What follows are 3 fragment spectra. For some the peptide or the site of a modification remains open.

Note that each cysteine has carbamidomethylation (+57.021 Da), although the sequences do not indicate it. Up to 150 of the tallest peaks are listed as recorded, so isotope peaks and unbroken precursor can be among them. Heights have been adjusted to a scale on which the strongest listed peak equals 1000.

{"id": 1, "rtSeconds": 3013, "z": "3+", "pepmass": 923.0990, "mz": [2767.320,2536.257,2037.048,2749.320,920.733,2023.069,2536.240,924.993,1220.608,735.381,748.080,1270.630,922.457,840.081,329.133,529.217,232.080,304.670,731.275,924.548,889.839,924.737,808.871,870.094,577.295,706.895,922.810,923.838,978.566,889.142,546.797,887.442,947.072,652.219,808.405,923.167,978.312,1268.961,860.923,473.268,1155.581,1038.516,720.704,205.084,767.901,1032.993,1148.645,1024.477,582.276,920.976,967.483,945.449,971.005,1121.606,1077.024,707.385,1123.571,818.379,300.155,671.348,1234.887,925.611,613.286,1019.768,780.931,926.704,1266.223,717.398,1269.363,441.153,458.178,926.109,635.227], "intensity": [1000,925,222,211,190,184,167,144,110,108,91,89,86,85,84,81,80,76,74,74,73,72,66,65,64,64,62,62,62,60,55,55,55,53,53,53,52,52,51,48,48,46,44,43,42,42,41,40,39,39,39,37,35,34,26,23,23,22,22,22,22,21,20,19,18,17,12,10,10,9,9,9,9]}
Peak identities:
920.976	y16(2+)
2037.048	y18 +PV
1155.581	y21(2+) +ASD
2536.240	y23 +PE
232.080	b2 +CA
329.133	b3 +P
458.178	b4 +E
529.217	b5 +A
731.275	b7 +SD
1024.477	y8-NH3
2767.320	p
Assignment: CAPEASDPVILSNASDVSHFGYFQR, toss-up

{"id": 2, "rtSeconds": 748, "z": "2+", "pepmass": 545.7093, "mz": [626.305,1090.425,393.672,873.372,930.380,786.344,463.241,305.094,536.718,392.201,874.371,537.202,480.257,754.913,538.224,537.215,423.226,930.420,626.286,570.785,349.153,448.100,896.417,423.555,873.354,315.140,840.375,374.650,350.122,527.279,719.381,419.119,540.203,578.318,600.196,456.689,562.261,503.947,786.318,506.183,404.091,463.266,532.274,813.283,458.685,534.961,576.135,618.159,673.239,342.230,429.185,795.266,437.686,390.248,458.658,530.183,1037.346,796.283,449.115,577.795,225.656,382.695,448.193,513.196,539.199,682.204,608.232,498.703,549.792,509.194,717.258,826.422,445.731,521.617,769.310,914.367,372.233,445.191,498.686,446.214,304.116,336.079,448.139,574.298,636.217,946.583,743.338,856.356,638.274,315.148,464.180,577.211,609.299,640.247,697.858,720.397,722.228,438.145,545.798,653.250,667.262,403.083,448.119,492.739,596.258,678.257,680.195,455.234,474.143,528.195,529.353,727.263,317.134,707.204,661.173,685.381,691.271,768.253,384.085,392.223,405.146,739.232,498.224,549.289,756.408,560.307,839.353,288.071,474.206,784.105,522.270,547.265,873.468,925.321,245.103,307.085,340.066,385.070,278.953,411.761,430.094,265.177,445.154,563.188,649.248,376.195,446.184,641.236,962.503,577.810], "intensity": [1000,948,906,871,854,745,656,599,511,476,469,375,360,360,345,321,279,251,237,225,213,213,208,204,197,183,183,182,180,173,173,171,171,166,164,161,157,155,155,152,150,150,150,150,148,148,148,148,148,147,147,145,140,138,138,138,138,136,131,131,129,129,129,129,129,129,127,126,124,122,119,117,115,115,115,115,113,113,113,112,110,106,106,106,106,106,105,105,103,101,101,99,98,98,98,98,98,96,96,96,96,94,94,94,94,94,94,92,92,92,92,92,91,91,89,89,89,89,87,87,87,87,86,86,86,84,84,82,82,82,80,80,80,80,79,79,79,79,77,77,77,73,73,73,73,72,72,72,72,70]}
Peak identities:
392.201	y3 +NMK
463.241	y4 +A
626.305	y5 +Y
786.318	y6 +C
393.672	y6(2+)
873.354	y7 +S
930.380	y8 +G
305.094	b3 +CGS
813.283	b7
446.214	y4-NH3
769.310	y6-NH3
856.356	y7-NH3
456.689	y8-H2O(2+)
795.266	b7-H2O
536.718	p-H2O(2+)
537.202	p-NH3(2+)
1090.425	p
349.153	internal-YAN
537.215	p-H2O(2+)+i
Assignment: CGSCYANMK, near certain
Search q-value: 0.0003

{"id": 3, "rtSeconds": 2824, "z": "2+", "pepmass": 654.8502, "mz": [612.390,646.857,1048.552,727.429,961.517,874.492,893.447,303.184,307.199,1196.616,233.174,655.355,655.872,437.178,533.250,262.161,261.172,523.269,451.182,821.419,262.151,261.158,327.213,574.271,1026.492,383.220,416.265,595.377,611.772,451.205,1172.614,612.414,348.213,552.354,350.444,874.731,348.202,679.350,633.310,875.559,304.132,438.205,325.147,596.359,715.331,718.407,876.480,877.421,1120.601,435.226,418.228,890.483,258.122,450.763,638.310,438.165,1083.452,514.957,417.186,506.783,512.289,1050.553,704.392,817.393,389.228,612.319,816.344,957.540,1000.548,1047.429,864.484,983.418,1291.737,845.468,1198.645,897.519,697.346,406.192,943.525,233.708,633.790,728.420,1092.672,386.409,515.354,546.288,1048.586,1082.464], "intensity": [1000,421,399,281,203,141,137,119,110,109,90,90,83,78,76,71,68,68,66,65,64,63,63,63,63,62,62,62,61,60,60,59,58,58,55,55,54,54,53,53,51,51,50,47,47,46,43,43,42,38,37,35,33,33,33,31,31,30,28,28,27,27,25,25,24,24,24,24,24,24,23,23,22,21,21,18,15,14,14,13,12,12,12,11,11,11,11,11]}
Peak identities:
416.265	y3 +IQR
612.390	y5 +PV
874.492	y7 +FD
961.517	y8 +S
1048.552	y9 +S
261.158	b2 +LF
435.226	b4 +SS
893.447	b8
Assignment: LFSSFDPVIQR, near certain
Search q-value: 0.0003

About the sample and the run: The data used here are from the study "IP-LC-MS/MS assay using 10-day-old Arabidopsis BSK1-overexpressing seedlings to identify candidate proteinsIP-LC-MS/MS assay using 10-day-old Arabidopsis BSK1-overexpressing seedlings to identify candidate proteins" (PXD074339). Sampled organism(s): Arabidopsis thaliana. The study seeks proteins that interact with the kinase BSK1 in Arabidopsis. Sample conditions: material: seedlings; time: 10 days; extract: anti-GFP immunoprecipitation. Proteolytic enzyme: trypsin. Fragmentation: CID; instrument: timsTOF Pro.